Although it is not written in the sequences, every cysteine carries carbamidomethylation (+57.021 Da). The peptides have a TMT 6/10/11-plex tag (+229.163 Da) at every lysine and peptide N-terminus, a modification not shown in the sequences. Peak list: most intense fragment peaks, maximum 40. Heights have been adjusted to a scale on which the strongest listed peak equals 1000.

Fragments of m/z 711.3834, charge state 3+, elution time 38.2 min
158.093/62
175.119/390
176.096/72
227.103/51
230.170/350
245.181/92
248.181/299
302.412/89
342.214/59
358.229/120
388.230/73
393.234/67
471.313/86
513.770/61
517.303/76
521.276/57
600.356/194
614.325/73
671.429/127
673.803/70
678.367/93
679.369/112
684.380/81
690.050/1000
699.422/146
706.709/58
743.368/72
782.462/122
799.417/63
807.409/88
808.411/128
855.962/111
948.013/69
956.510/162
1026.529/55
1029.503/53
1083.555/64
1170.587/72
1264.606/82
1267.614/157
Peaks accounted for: 175.119: y1+, 358.229: b1+, 471.313: b2+, 600.356: b3+, 699.422: b4+, 158.093: y1-NH3+, 342.214: y3-NH3+, 1026.529: y10-NH3+, 513.770: y10-NH3++, 1083.555: y11-NH3+, 1170.587: y12-NH3+, 782.462: b5-CH4SO+, 671.429: a4+, 690.050: prec-CH4SO+++, 230.170: whole tag
Ranked matches:
1. QLEVM[Oxidation]VSGPGSGRETAIR [0.90]
Mods: oxidation on M5; Chemical formula: C86[13C]4H155N26[15N]O30S; Calculated monoisotopic mass: 2131.1258 Da; From protein: Small ribosomal subunit protein uS11 (rpsK, Q31L29); Position in protein: 82-99; Protein's organism: Synechococcus elongatus; Neutral mass: 2131.128 Da; Order not shown by the fragments: M5-I17

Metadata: The sample under study is from Synechococcus elongatus PCC 7942 = FACHB-805. Sample details: strain: PCC 7942; method: TMT labelling, nanoLC-MS/MS Q Exactive HF-X, HCD DDA; mixed conditions: uninduced, 2 h induced, 4 h induced degron system (3 replicates each). For digestion, trypsin was used.